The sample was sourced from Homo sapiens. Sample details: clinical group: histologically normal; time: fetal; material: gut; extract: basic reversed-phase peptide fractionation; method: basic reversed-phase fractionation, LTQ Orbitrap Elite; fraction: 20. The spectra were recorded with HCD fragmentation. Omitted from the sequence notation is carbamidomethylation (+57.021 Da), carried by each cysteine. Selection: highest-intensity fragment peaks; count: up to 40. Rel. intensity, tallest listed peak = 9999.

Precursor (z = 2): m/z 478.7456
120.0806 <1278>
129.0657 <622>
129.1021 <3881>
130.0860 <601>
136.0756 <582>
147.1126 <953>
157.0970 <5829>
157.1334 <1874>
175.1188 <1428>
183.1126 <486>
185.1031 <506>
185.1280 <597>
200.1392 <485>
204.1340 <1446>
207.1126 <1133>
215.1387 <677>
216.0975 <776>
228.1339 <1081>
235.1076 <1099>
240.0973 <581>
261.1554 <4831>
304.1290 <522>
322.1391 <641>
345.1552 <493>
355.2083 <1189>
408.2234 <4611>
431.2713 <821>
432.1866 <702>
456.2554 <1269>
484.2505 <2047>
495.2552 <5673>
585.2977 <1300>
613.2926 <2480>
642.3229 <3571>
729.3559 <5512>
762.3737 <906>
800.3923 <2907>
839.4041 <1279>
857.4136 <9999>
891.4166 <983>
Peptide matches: {"VGASFSFGGK": "99%"}
Chemical formula: C44H65N11O13
Calculated monoisotopic mass: 955.4763 Da
Error: +0.3 ppm
Bond coverage: 9 of 9
Species: Homo sapiens
Measured neutral mass: 955.477 Da
Annotated peaks: y1 at 147.1126, y2 at 204.1340, y3 at 261.1554, y4 at 408.2234, y5 at 495.2552, y6 at 642.3229, y7 at 729.3559, y8 at 800.3923, y9 at 857.4136, b2 at 157.0970, b3 at 228.1339, y1-NH3 at 130.0860, y9-H2O at 839.4041, a2 at 129.1021, a3 at 200.1392, internal GA at 129.0657, internal SF-CO at 207.1126, internal GAS at 216.0975, internal SF at 235.1076, internal SFS-H2O at 304.1290, internal SFS at 322.1391, F immonium at 120.0806